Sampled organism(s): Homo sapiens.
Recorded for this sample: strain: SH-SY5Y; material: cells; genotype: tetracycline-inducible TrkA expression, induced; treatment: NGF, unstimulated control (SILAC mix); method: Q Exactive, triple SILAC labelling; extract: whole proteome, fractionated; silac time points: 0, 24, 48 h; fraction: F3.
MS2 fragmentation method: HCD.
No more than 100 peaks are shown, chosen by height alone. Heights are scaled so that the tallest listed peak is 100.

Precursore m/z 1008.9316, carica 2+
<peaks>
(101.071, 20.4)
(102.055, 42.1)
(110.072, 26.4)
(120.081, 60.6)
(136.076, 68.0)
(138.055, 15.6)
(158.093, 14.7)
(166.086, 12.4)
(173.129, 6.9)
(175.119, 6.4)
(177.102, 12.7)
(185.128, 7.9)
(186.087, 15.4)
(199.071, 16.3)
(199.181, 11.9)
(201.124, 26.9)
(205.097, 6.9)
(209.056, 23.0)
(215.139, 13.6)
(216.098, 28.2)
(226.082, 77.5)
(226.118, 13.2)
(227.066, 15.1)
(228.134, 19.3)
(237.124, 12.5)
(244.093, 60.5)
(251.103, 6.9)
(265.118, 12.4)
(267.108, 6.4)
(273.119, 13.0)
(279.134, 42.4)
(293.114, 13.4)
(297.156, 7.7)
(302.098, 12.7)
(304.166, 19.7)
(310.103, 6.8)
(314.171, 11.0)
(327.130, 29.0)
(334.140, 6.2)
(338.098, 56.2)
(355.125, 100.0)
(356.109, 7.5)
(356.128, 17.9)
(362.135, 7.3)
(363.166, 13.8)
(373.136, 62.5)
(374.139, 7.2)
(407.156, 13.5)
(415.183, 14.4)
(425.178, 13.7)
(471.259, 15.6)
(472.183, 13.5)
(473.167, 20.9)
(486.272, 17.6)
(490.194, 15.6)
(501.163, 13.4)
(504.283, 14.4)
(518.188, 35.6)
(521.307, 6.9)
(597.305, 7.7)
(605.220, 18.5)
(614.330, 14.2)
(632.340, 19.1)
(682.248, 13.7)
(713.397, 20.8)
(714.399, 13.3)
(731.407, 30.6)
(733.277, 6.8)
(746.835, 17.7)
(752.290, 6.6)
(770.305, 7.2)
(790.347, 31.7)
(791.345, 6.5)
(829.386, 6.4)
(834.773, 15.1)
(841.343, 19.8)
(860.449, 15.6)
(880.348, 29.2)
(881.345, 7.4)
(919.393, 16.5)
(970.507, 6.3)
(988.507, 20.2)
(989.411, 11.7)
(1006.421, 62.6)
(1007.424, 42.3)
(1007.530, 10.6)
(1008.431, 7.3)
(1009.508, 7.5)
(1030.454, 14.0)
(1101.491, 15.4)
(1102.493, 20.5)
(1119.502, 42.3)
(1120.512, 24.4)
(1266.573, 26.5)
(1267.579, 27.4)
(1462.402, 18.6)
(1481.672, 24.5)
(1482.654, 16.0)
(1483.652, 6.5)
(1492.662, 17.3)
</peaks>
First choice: ENEYSQFLSEHAGSSNAF - high
PTMs: none; Calculated monoisotopic mass: 2015.8497 Da; Mass error: -0.5 ppm; From protein: Insulin-degrading enzyme (IDE, P14735); Protein positions: 124-141; Taxon: Homo sapiens
Peak labels:
| m/z | ion |
|---|---|
| 355.125 | b3-18 |
| 226.082 | b2-18 |
| 136.076 | imm. Y |
| 1006.421 | y10 |
| 373.136 | b3 |
| 120.081 | imm. F |
| 244.093 | b2 |
| 1119.502 | y11 |
| 1007.424 | y10 13C |
| 102.055 | a1 |
| 518.188 | b4-18 |
| 790.347 | y8 |
| 880.348 | b7-18 |
| 216.098 | a2 |
| 1267.579 | y12 13C |
| 201.124 | int. LS |
| 1266.573 | y12 |
| 110.072 | imm. H |
| 1481.672 | y14 |
| 1120.512 | y11 13C |
| 1102.493 | y11-17 |
| 101.071 | imm. Q |
| 605.220 | b5-18 |
| 356.128 | b3-18 13C |
| 919.393 | y9 |
| 1101.491 | y11-18 |
| 186.087 | int. NA |
| 227.066 | b2-17 |
| 158.093 | int. NA-28 |
| 363.166 | int. SQF |
| 425.178 | int. SEHA |
| 407.156 | int. NEY |
| 293.114 | int. EY |
| 273.119 | int. SNA |
| 237.124 | y2 |
| 166.086 | y1 |
| 265.118 | int. EY-28 |
| 356.109 | b3-17 |
| 881.345 | b7-18 13C |
| 1008.431 | y10 13C2 |
| 374.139 | b3 13C |
| 173.129 | int. LS-28 |
| 251.103 | int. YS |
| 733.277 | b6-18 |
| 791.345 | y8 13C |
| 267.108 | int. EH |
| 334.140 | y3-17 |